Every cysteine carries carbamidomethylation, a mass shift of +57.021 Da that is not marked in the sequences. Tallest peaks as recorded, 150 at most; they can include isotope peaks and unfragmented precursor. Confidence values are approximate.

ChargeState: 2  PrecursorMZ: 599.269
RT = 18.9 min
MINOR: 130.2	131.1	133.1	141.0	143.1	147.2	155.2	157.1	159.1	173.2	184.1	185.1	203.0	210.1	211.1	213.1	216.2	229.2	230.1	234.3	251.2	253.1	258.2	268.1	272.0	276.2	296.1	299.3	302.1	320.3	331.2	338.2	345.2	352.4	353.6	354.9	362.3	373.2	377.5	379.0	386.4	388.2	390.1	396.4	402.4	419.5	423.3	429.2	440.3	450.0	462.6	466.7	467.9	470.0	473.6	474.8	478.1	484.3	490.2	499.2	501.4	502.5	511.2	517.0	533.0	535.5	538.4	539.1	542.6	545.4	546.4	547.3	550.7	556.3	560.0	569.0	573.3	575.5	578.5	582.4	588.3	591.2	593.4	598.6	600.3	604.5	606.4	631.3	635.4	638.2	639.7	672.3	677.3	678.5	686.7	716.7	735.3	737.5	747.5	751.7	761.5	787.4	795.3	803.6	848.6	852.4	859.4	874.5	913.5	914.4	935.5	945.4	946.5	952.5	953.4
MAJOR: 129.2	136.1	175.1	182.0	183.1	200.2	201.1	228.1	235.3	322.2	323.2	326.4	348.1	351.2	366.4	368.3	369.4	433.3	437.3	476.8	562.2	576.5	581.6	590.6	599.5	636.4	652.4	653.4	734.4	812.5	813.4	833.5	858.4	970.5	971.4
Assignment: QVGTCNTDFR (near certain, 99%)
Matched intensity: 30%; Bond coverage: 8 of 9; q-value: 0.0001; Source protein: Uncharacterized protein (A0A913Y3T8); Species: Exaiptasia diaphana; Neutral mass: 1196.523 Da; Order not shown by the fragments: Q1-V2
Peak identities: 175.1 = y1 | 200.2 = a2 | 210.1 = b2-H2O | 228.1 = b2 | 268.1 = b3-NH3 | 322.2 = y2 | 368.3 = b4-H2O | 386.4 = b4 | 437.3 = y3 | 538.4 = y4 | 546.4 = b5 | 590.6 = p-H2O²⁺ | 635.4 = y5-NH3 | 652.4 = y5 | 761.5 = b7 | 812.5 = y6 | 813.4 = y6 isotope | 858.4 = b8-H2O | 913.5 = y7 | 952.5 = y8-H2O | 970.5 = y8 | 971.4 = y8 isotope

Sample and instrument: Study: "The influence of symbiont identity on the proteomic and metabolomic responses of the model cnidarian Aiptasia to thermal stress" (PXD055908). Species: Exaiptasia diaphana. Sample details: material: host tissue fraction (symbionts removed). Enzyme: trypsin. The measurements used Orbitrap Fusion Lumos as the mass spectrometer and HCD for fragmentation. Fragment masses are of low resolution, good to about 0.5 m/z.